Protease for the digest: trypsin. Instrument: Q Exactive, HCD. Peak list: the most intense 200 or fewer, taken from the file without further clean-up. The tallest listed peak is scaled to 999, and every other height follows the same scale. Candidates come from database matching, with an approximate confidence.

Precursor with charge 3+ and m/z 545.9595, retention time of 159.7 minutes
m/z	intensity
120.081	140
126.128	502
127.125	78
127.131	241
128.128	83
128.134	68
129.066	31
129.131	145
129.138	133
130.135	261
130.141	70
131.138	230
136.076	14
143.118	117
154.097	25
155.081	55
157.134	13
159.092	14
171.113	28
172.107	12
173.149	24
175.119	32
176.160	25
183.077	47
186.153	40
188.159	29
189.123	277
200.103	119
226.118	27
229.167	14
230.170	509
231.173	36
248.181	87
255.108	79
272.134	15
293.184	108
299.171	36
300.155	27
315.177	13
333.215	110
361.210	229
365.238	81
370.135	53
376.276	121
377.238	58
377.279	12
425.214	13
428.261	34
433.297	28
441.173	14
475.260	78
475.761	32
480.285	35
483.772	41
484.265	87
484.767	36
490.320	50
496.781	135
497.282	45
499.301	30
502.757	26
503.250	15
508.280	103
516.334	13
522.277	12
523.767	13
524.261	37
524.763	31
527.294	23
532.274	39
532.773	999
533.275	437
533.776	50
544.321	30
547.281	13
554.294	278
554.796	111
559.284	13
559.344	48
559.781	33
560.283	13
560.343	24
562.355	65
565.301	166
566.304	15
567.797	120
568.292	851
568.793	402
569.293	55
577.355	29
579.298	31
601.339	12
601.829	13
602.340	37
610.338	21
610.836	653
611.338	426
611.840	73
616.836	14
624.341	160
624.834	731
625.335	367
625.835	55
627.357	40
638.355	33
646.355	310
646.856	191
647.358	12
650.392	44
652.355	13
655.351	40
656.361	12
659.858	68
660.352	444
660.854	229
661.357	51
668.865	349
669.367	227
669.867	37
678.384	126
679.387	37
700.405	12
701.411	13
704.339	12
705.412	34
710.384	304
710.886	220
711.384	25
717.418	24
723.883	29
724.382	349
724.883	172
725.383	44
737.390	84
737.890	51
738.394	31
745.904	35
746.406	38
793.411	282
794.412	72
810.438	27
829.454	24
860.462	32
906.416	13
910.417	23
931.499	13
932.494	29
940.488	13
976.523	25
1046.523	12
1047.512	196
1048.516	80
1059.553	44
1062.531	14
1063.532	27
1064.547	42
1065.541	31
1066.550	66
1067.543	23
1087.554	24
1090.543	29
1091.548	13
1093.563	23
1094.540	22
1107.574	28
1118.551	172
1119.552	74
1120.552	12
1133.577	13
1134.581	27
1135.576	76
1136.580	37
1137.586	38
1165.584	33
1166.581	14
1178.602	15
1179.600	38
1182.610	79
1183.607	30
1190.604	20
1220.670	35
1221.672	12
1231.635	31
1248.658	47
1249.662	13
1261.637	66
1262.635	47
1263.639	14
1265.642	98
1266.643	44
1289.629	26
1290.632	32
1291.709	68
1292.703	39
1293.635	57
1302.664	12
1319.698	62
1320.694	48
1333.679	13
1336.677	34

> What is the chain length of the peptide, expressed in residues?
It contains 13 residues.

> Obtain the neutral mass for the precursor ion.
1634.857 Da, i.e. (m/z − 1.00728) × 3.

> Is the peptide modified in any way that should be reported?
Yes. Modification(s): a TMT 6/10/11-plex tag on the N-terminus.

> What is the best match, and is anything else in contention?
[TMT6plex]-MFGIDRDAIAQAV - near certain, 99%

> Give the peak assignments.
- b(7)++, 532.773
- b(8)++, 568.292
- b(9)++, 624.834
- intact tag, 230.170
- reporter, 126.128
- b(10)++, 660.352
- b(7)++ isotope, 533.275
- b(8)++ isotope, 568.793
- b(9)++ isotope, 625.335
- b(11)++, 724.382
- b(5), 793.411
- y(2), 189.123
- reporter, 130.135
- reporter, 127.131
- reporter, 131.138
- b(1), 361.210
- b(10)++ isotope, 660.854
- b(7)-NH3, 1047.512
- b(11)++ isotope, 724.883
- b(8)-NH3, 1118.551
- b(3), 565.301
- reporter, 129.131
- imm. F, 120.081
- reporter, 129.138
- b(4), 678.384
- int(AQ), 200.103
- a(1), 333.215
- b(2), 508.280
- reporter, 128.128
- b(7)-NH3 isotope, 1048.516
- b(6)++, 475.260
- reporter, 127.125
- b(8), 1135.576
- b(8)-NH3 isotope, 1119.552
- b(5) isotope, 794.412
- reporter, 130.141
- a(10), 1291.709
- reporter, 128.134
- b(10), 1319.698
- b(8)++ 2nd isotope, 569.293
- b(9)++ 2nd isotope, 625.835
- b(10)++ 2nd isotope, 661.357
- b(7)++ 2nd isotope, 533.776
- b(10) isotope, 1320.694
- b(9), 1248.658
- a(4), 650.392
- b(11)++ 2nd isotope, 725.383
- b(7), 1064.547
- a(10) isotope, 1292.703
- b(8) 2nd isotope, 1137.586
- b(4) isotope, 679.387
- b(8) isotope, 1136.580
- b(7)-NH3++, 524.261
- intact tag isotope, 231.173
- y(3)-H2O, 299.171
- a(2), 480.285
- a(9), 1220.670
- b(8)-NH3++, 559.781
- b(6)++ isotope, 475.761
- b(7)-NH3++ isotope, 524.763
- b(9)-NH3, 1231.635
- b(7) isotope, 1065.541
- b(6)-NH3, 932.494
- y(2)-H2O, 171.113
- a(8), 1107.574
- y(3)-NH3, 300.155
- b(3) isotope, 566.304
- int(DR), 272.134
- b(8)-NH3++ isotope, 560.283
- b(7)-H2O++, 523.767
- b(9) isotope, 1249.662
- y(9)-H2O, 940.488
- b(6)-H2O, 931.499
- b(8)-H2O++, 559.284
- int(AQ-CO), 172.107
- b(10)-NH3, 1302.664
- a(9) isotope, 1221.672
- b(7)-H2O, 1046.523
- b(8)-NH3 2nd isotope, 1120.552

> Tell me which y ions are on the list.
y2.

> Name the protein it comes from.
Transketolase (TKT, P29401), residues 604 to 616.